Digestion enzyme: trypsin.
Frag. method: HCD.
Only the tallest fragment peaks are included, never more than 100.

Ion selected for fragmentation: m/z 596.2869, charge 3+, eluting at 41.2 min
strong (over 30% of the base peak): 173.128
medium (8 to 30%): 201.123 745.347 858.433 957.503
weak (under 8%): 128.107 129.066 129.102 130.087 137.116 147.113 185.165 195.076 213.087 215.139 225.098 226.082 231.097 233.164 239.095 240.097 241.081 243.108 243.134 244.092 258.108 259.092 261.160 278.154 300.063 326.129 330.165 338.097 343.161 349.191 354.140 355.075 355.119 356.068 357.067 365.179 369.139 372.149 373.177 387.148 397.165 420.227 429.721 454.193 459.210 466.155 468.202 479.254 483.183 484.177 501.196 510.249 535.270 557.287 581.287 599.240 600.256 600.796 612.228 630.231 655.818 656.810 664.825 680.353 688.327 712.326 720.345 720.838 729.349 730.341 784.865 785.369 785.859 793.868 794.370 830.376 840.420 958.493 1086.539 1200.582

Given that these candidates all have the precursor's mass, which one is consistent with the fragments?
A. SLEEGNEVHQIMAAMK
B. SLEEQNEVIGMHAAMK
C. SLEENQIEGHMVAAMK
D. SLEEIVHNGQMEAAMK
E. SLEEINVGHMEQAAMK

The answer is B.

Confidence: 0.99
Peak annotations:
m/z 129.102: y1-H2O+
m/z 130.087: y1-NH3+
m/z 147.113: y1+
m/z 173.128: a2+
m/z 201.123: b2+
m/z 215.139: internal LE-CO
m/z 226.082: internal NE-H2O
m/z 231.097: internal EE-CO
m/z 240.097: internal EQ-H2O
m/z 241.081: internal EE-H2O
m/z 243.108: internal QN
m/z 243.134: internal LE
m/z 244.092: internal NE
m/z 258.108: internal EQ
m/z 259.092: internal EE
m/z 278.154: y2+
m/z 326.129: internal GMH
m/z 330.165: b3+
m/z 343.161: internal NEV
m/z 349.191: y3+
m/z 354.140: internal EQN-H2O
m/z 369.139: internal EEQ-H2O
m/z 372.149: internal EQN
m/z 373.177: y7++
m/z 387.148: internal EEQ
m/z 397.165: internal GMHA
m/z 420.227: y4+
m/z 429.721: y8++
m/z 459.210: b4+
m/z 479.254: y9++
m/z 501.196: internal EEQN
m/z 557.287: y5+
m/z 600.796: y11++
m/z 655.818: y12-H2O++
m/z 664.825: y12++
m/z 688.327: y6+
m/z 720.345: y13-H2O++
m/z 720.838: y13-NH3++
m/z 729.349: y13++
m/z 745.347: y7+
m/z 784.865: y14-H2O++
m/z 785.369: y14-H2O++ 13C
m/z 793.868: y14++
m/z 794.370: y14++ 13C
m/z 858.433: y8+
m/z 957.503: y9+
m/z 1086.539: y10+
m/z 1200.582: y11+